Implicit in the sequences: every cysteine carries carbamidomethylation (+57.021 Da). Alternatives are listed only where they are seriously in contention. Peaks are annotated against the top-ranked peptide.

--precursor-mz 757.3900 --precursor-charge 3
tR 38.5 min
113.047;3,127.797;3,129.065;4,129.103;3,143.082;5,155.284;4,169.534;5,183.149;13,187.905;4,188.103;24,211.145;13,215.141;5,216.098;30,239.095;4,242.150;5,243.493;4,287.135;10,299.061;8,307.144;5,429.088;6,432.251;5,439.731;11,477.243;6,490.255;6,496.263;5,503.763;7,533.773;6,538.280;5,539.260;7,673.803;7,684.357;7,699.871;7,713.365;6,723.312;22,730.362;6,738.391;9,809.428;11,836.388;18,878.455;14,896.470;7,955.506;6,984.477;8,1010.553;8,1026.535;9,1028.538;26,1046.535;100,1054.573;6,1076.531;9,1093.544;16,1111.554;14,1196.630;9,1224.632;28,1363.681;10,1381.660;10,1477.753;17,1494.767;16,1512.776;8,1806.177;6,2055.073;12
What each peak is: 307.144 -> y2 +CK, 723.312 -> y6, 836.388 -> y7 +L, 1046.535 -> y9 +PL, 2055.073 -> y18, 216.098 -> b2 +NT, 477.243 -> b8 2+, 1111.554 -> b10 +AS, 1224.632 -> b11 +L, 129.103 -> y1-H2O, 503.763 -> b9-H2O 2+, 1093.544 -> b10-H2O, 809.428 -> b15-NH3 2+, 188.103 -> a2, 183.149 -> int LP-CO, 211.145 -> int LP, 242.150 -> int LQ, 287.135 -> int QAS, 738.391 -> int PDRLQQ
Candidate sequences:
1. NTPDRLQQASLPLLSNTNCK | high, 90%
Chemical formula: C94H160N30O33S | Mass error: -0.1 ppm | Share of listed intensity explained: 53% | Cleavages seen: 7 of 19 | Measured neutral mass: 2269.148 Da | Peptide ends: one end was not made by the enzyme | Order not shown by the fragments: N1-T2, P3-Q8, A9-S10, P12-L13, S15-N18, C19-K20

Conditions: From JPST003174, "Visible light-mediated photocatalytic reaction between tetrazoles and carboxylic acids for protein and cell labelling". Protein cleavage by trypsin. Ion dissociation was performed by HCD.